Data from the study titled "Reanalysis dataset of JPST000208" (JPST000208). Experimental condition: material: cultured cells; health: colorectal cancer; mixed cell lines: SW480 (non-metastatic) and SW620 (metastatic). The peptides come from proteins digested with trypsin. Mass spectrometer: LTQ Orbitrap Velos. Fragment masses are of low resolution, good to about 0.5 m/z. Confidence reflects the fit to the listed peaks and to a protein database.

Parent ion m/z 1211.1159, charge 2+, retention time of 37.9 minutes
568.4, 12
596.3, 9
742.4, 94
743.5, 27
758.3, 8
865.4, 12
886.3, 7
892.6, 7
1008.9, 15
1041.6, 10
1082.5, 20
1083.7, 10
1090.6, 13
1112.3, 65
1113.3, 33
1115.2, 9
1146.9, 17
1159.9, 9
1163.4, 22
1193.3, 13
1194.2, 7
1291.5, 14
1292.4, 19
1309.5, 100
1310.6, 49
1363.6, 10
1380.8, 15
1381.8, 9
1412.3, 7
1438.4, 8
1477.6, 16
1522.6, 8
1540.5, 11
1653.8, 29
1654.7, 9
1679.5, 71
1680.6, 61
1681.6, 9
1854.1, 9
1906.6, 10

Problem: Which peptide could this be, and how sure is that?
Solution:
* IKYYAELC[+57.0215]APPGNSDPEQLKK (prob. 99%)

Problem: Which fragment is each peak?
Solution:
568.4,b4
742.4,y6
743.5,y6 13C
1041.6,b8 or y9-NH3
1090.6,y19^2
1112.3,b9
1113.3,b9 13C
1115.2,y10
1291.5,y12-H2O
1292.4,y12-NH3
1309.5,y12
1310.6,y12 13C
1363.6,b12
1380.8,y13
1381.8,y13 13C
1477.6,b13
1522.6,y14-H2O
1540.5,y14
1653.8,y15
1654.7,y15 13C
1679.5,b15
1680.6,b15 13C

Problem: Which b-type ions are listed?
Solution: b4, b9, b12, b13 and b15.

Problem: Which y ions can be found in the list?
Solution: y6, y10, y12, y13, y14, y15 and y19.